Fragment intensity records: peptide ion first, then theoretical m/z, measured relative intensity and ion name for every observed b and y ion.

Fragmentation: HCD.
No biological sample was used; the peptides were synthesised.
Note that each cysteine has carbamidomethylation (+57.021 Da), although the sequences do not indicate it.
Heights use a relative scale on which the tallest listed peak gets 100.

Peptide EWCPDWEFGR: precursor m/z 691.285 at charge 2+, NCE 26
• 175.119 [9%] y1
• 232.140 [4%] y2
• 316.129 [8%] b2
• 379.209 [7%] y3
• 453.709 [12%] y7^2
• 476.160 [8%] b3
• 508.251 [9%] y4
• 533.724 [26%] y8^2
• 626.764 [2%] y9^2
• 694.331 [11%] y5
• 809.358 [4%] y6
• 906.410 [100%] y7
• 1066.441 [22%] y8

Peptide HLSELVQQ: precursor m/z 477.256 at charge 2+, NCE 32
• 147.076 [64%] y1
• 251.150 [47%] b2
• 275.135 [8%] y2
• 467.225 [42%] b4
• 580.309 [100%] b5
• 679.377 [30%] b6
• 807.436 [8%] b7

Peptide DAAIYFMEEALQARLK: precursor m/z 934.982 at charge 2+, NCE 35
• 147.113 [3%] y1
• 187.071 [33%] b2
• 258.108 [100%] b3
• 260.197 [3%] y2
• 371.193 [33%] b4
• 416.298 [5%] y3
• 487.335 [10%] y4
• 534.256 [9%] b5
• 594.824 [4%] y10^2
• 615.394 [13%] y5
• 668.358 [7%] y11^2
• 681.324 [5%] b6
• 728.478 [11%] y6
• 749.890 [9%] y12^2
• 799.515 [16%] y7
• 806.432 [4%] y13^2
• 841.950 [2%] y14^2
• 877.469 [1%] y15^2
• 928.557 [17%] y8
• 1057.600 [23%] y9
• 1188.641 [30%] y10
• 1335.709 [24%] y11
• 1498.772 [7%] y12

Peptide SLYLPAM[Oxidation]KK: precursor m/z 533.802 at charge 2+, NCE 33
• 147.113 [4%] y1
• 201.123 [37%] b2
• 275.208 [4%] y2
• 295.670 [12%] y5^2
• 352.212 [3%] y6^2
• 364.187 [37%] b3
• 422.243 [7%] y3
• 433.744 [4%] y7^2
• 477.271 [2%] b4
• 493.280 [5%] y4
• 590.333 [100%] y5
• 703.417 [21%] y6
• 792.396 [1%] b7
• 866.480 [22%] y7